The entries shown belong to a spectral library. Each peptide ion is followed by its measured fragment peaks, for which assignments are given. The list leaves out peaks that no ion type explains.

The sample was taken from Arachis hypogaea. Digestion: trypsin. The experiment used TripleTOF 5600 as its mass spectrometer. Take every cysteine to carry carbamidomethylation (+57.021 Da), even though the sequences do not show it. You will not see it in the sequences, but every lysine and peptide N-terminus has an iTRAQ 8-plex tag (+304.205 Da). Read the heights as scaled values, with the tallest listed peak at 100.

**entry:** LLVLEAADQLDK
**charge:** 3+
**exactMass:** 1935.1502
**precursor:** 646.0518
187.07, 7 internal AD;
215.14, 8 internal LE-CO;
243.13, 18 internal LE;
305.21, 23 intact tag;
418.30, 74 b1;
451.31, 45 y1;
503.38, 7 a2;
531.38, 77 b2;
566.35, 15 y2;
602.45, 12 a3;
630.45, 100 b3;
679.43, 25 y3;
743.54, 10 b4;
872.57, 26 b5;
922.51, 8 y5;
1129.68, 6 b8
Assignment confidence: very high, 99%